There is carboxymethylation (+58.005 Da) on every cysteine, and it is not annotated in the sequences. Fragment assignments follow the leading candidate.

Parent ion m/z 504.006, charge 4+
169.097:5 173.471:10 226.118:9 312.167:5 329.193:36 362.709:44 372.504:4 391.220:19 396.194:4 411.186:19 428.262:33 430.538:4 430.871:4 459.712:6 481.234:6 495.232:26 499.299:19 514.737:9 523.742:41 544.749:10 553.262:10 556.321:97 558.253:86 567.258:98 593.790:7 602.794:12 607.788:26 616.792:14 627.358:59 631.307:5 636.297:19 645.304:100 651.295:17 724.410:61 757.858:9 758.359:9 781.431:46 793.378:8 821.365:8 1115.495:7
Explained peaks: [(329.193, "y3"), (428.262, "y4"), (499.299, "y5"), (556.321, "y6"), (627.358, "y7"), (724.410, "y8"), (362.709, "y8^2+"), (781.431, "y9"), (391.220, "y9^2+"), (651.295, "b6"), (821.365, "b8"), (411.186, "b8^2+"), (459.712, "b9^2+"), (495.232, "b10^2+"), (523.742, "b11^2+"), (567.258, "b12^2+"), (616.792, "b13^2+"), (645.304, "b14^2+"), (430.538, "b14^3+"), (757.858, "b17^2+"), (793.378, "b18^2+"), (312.167, "y3-NH3"), (514.737, "b11-H2O^2+"), (1115.495, "b12-H2O"), (558.253, "b12-H2O^2+"), (607.788, "b13-H2O^2+"), (636.297, "b14-H2O^2+"), (169.097, "int(PA)"), (226.118, "int(GPA)"), (430.871, "b14^3+ M+1"), (758.359, "b17^2+ M+1")]
Peptide call: HGNRGEP(ox)GPAGSVGPAGAVGPR
Posterior probability: 75%
Precursor neutral mass: 2011.995 Da

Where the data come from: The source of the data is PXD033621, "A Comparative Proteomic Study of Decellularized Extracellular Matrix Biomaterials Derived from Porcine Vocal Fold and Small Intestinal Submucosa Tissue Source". The sample originates from Sus scrofa. Sample details: material: vocal fold; treatment: native (not decellularized). Peptides were generated by digestion with trypsin. For these measurements the instrument was Orbitrap Fusion.